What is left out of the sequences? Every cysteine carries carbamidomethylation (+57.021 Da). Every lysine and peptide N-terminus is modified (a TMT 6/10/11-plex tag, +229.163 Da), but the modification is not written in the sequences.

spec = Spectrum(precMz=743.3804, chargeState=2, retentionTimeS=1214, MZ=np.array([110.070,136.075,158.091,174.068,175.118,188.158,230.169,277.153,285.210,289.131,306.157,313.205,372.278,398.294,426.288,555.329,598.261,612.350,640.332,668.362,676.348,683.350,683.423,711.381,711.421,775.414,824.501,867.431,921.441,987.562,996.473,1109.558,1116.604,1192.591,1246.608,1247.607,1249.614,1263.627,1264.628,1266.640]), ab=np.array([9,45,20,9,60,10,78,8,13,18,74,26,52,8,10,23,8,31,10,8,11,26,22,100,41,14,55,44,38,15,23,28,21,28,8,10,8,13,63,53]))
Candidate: M[+15.9949]IEGVLYEMR
Conf.: near certain, 99%
Mods: oxidation on M1
Monoisotopic mass: 1484.7570 Da
Mass error: -7.2 ppm
Bond coverage: 8 of 9
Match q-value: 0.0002
Stretches of unproven order: Y7-E8
Peak labels:
* 136.075 = immonium Y
* 158.091 = y1-NH3
* 175.118 = y1
* 230.169 = whole tag
* 289.131 = y2-NH3
* 306.157 = y2
* 426.288 = b2-CH4SO
* 555.329 = b3-CH4SO
* 598.261 = y4
* 612.350 = b4-CH4SO
* 676.348 = b4
* 711.381 = prec-CH4SO++
* 711.421 = b5-CH4SO
* 775.414 = b5
* 824.501 = b6-CH4SO
* 867.431 = y7
* 987.562 = b7-CH4SO
* 996.473 = y8
* 1109.558 = y9
* 1116.604 = b8-CH4SO

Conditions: The peptides result from digestion with trypsin. The fragments were produced by HCD.